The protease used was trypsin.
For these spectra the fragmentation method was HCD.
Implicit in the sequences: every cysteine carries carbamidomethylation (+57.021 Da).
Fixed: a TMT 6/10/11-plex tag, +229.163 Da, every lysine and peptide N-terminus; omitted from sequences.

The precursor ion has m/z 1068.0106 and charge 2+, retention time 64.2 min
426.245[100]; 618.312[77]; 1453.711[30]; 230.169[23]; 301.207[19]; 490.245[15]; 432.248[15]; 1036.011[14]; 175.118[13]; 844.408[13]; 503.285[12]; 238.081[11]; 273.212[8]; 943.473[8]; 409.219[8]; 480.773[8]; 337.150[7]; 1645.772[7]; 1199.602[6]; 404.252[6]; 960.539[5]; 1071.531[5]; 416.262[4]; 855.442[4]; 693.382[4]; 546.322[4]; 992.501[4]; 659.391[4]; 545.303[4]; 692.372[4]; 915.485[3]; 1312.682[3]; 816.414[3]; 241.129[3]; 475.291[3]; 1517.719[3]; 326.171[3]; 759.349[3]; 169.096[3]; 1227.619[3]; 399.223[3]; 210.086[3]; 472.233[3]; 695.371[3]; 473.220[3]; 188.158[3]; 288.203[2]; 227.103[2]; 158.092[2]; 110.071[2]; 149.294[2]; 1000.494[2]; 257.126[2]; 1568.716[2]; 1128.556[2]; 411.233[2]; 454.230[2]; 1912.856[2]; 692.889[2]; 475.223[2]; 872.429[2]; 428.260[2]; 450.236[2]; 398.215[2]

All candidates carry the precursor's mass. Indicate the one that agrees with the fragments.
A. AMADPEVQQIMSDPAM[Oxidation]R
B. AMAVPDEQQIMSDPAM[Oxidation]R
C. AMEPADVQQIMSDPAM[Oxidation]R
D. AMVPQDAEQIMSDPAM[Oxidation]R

Answer: A
How many b and y ions match? 14 for A, 10 for B, 10 for C and 8 for D.

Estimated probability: 99%
Annotation: 426.245 (y4-CH4SO+) | 618.312 (b4+) | 1453.711 (y13-CH4SO+) | 230.169 (whole tag) | 301.207 (b1+) | 490.245 (y4+) | 432.248 (b2+) | 1036.011 (parent-CH4SO++) | 175.118 (y1+) | 844.408 (b6+) | 503.285 (b3+) | 273.212 (a1+) | 943.473 (b7+) | 1645.772 (b13+) | 1199.602 (b9+) | 404.252 (a2+) | 1071.531 (b8+) | 915.485 (a7+) | 1312.682 (b10+) | 816.414 (a6+) | 475.291 (a3+) | 1517.719 (y13+) | 326.171 (internal PEV) | 759.349 (y13++) | 169.096 (internal PA) | 1227.619 (y11-CH4SO+) | 472.233 (y4-H2O+) | 695.371 (internal PEVQQI) | 473.220 (y4-NH3+) | 227.103 (internal PE) | 158.092 (y1-NH3+) | 1000.494 (y9-CH4SO+) | 257.126 (internal QQ) | 454.230 (internal PEVQ) | 872.429 (y8-CH4SO+)